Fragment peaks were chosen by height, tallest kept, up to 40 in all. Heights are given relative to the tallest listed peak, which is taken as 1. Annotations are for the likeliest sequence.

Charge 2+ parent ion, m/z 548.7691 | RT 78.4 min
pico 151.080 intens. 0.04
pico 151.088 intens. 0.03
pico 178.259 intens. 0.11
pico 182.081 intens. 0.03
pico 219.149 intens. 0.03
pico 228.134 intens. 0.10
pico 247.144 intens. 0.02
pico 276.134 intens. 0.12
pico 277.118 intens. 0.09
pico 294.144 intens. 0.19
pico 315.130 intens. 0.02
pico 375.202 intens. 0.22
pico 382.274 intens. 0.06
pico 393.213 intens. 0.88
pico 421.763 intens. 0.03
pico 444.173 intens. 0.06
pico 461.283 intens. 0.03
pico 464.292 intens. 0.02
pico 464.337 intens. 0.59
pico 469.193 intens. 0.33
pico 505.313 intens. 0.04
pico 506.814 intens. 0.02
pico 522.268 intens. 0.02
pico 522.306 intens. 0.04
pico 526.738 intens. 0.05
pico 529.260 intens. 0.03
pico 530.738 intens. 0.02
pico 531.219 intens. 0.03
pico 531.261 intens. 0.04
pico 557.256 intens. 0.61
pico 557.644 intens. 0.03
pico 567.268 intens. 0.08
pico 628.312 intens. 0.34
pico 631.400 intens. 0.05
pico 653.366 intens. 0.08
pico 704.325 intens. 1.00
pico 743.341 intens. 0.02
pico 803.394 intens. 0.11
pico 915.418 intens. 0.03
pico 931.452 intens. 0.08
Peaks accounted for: 294.144 [y2 +QF], 393.213 [y3 +V], 653.366 [y5 +LF], 315.130 [b3 +GEQ], 444.173 [b4 +E], 557.256 [b5 +L], 704.325 [b6 +F], 803.394 [b7 +V], 931.452 [b8 +Q], 276.134 [y2-H2O], 277.118 [y2-NH3], 375.202 [y3-H2O], 522.268 [y4-H2O], 529.260 [a5], 219.149 [internal-FV-CO], 228.134 [internal-VQ], 247.144 [internal-FV]
Sequences that fit:
1. GEQELFVQF (very high)
Mods: none; Molecular formula: C51H73N11O16; Precursor error: -0.0 ppm; Bonds covered: 6 of 8; Protein: Conserved oligomeric Golgi complex subunit 8 (COG8, Q96MW5); Residues: 490-498; Organism: Homo sapiens

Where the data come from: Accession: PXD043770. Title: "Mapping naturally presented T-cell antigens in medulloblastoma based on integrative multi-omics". Sample source (organism): Homo sapiens. Sample conditions: material: brain tumor tissue; clinical group: medulloblastoma; extract: HLA class I immunoprecipitation (W6/32). Note that the peptides were measured with no protease digestion. Instrument used: Orbitrap Fusion Lumos. Fragmentation used: CID.